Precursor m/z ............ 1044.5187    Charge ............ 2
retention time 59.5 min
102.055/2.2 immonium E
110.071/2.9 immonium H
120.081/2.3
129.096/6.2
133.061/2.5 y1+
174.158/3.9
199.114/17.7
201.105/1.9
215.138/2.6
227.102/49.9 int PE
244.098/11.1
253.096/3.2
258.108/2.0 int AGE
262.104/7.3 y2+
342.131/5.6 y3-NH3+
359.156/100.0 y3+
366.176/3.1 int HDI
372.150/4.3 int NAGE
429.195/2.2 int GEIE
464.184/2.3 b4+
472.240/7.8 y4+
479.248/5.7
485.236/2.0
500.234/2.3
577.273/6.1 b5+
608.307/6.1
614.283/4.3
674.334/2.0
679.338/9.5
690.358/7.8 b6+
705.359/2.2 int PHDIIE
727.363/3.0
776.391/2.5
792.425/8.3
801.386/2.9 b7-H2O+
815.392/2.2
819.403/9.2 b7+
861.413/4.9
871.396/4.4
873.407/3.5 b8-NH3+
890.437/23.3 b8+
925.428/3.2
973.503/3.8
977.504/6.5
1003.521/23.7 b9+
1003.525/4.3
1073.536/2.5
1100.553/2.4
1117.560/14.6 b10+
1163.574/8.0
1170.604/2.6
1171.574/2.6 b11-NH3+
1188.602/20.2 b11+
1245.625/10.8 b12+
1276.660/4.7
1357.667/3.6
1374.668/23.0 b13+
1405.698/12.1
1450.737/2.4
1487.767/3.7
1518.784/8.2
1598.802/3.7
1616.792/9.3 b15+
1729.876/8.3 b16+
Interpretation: NPHDIIEAINAGEIEIPEN, probability 99%
Chemical formula: C90H142N24O33 | Calculated monoisotopic mass: 2087.0171 Da | Precursor error: +2.7 ppm | Explained intensity: 67% | Bond coverage: 14 of 18 | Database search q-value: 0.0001 | Order not fixed by the main ion series: N1-D4, I14-E15

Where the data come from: The digestion used trypsin.